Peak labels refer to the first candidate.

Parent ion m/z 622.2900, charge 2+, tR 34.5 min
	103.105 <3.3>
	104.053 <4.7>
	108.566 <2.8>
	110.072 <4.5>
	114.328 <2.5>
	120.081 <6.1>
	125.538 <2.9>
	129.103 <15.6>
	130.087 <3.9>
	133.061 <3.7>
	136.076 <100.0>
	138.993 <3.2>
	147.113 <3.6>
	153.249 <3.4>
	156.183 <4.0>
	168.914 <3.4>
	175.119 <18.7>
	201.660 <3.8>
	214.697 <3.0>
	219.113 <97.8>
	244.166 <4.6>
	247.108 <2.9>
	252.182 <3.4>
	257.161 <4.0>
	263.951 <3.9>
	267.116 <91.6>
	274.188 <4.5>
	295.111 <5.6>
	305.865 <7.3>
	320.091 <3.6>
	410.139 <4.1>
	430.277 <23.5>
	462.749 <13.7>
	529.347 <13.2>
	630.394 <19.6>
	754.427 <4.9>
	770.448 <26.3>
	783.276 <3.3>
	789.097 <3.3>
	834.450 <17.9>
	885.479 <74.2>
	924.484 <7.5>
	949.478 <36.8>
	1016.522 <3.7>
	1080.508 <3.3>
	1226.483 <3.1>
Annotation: 175.119 is y1 +R, 274.188 is y2 +V, 430.277 is y4 +GV, 529.347 is y5 +V, 630.394 is y6 +T, 834.450 is y8 +GM[Oxidation], 949.478 is y9 +D, 295.111 is b2 +YM, 410.139 is b3 +D, 257.161 is y2-NH3, 770.448 is y8-CH4SO, 885.479 is y9-CH4SO, 1016.522 is y10-CH4SO, 267.116 is a2, 320.091 is int(DGM[Oxidation]), 104.053 is imm. M, 136.076 is imm. Y
Possible identities:
1) YMDGM[Oxidation]TVGVVR (90%)
Modified residues: oxidation on M5 | Calculated mass: 1242.5737 Da | Mass error: -6.6 ppm | Explained intensity: 66% | Bonds covered: 7 of 10 | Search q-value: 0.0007 | Protein: Fibulin-1 (FBLN1, P23142) | Precursor neutral mass: 1242.565 Da

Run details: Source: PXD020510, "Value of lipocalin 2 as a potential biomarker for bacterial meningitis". The origin of the sample is Homo sapiens. Recorded for this sample: material: cerebrospinal fluid. Protein digestion was performed with trypsin. The mass spectrometer was Q Exactive HF.